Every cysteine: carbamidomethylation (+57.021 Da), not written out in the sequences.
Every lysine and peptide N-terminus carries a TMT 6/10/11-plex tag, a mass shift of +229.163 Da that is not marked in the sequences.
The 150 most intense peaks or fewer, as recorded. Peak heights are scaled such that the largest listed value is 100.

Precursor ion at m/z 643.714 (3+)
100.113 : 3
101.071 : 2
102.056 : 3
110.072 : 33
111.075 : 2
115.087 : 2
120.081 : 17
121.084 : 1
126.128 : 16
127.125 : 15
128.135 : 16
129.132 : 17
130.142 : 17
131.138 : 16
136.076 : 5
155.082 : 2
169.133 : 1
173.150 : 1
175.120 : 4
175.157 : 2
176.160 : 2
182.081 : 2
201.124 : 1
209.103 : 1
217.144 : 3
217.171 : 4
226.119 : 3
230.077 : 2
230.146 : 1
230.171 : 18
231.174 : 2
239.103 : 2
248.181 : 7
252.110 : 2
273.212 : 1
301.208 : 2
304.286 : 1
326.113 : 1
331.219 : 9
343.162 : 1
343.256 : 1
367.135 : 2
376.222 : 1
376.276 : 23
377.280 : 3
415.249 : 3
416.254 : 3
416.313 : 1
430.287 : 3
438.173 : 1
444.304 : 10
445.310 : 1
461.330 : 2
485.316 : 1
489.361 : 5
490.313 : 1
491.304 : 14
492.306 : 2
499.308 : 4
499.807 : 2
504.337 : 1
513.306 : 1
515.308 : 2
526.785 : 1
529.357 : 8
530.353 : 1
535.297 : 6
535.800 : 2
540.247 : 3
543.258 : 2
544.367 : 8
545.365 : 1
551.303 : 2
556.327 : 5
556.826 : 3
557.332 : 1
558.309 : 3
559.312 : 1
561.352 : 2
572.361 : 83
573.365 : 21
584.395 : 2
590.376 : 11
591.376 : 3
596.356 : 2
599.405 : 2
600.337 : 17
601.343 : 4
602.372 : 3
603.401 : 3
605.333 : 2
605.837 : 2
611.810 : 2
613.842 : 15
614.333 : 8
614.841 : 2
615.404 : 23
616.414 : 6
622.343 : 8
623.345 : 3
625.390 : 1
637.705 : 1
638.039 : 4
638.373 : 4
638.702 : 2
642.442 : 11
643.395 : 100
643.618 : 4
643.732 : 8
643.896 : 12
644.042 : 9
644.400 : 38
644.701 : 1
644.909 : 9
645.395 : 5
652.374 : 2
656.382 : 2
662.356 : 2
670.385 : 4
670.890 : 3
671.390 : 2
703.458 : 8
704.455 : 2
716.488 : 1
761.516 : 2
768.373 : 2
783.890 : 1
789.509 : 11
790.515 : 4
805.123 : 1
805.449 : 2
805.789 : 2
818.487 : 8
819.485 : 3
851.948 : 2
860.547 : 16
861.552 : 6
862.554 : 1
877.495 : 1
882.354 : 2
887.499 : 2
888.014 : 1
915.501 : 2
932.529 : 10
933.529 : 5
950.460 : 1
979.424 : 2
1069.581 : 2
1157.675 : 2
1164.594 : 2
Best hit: TVVLFAHNDLVDK - 0.99
Elemental formula: C83[13C]8H147N19[15N]2O24; Backbone bonds with an ion: 11 of 12; Observed mass: 1928.120 Da
Identified fragments: [(376.276, "y1"), (491.304, "y2"), (590.376, "y3"), (703.458, "y4"), (818.487, "y5"), (932.529, "y6"), (1069.581, "y7"), (535.297, "y7++"), (331.219, "b1"), (430.287, "b2"), (529.357, "b3"), (789.509, "b5"), (860.547, "b6"), (499.308, "b7++"), (556.327, "b8++"), (613.842, "b9++"), (670.385, "b10++"), (572.361, "y3-H2O"), (915.501, "y6-NH3"), (526.785, "y7-NH3++"), (605.333, "b9-NH3++"), (761.516, "a5"), (637.705, "precursor-H2O+++"), (638.039, "precursor-NH3+++"), (209.103, "int. AH"), (230.077, "int. ND"), (252.110, "int. HN"), (343.162, "int. NDL"), (367.135, "int. HND"), (438.173, "int. AHND"), (110.072, "imm. H"), (120.081, "imm. F"), (230.171, "whole tag"), (126.128, "reporter ion"), (127.125, "reporter ion"), (128.135, "reporter ion"), (129.132, "reporter ion"), (130.142, "reporter ion"), (131.138, "reporter ion"), (111.075, "imm. H 13C"), (121.084, "imm. F 13C"), (231.174, "whole tag 13C"), (377.280, "y1 13C"), (492.306, "y2 13C"), (499.807, "b7++ 13C"), (535.800, "y7++ 13C"), (556.826, "b8++ 13C"), (557.332, "b8++ 13C2"), (573.365, "y3-H2O 13C"), (591.376, "y3 13C"), (605.837, "b9-NH3++ 13C"), (638.373, "precursor-NH3+++ 13C"), (638.702, "precursor-NH3+++ 13C2"), (670.890, "b10++ 13C"), (671.390, "b10++ 13C2"), (704.455, "y4 13C"), (790.515, "b5 13C"), (819.485, "y5 13C"), (861.552, "b6 13C"), (862.554, "b6 13C2"), (933.529, "y6 13C")]

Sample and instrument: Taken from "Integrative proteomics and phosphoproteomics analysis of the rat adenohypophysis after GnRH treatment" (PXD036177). The sample is from Rattus norvegicus. Sample conditions: material: adenohypophysis; multiplexed conditions: negative control and GnRH (gonadorelin) treated. Proteins were subjected to digestion with trypsin. Instrument: Q Exactive HF (fragmentation by HCD).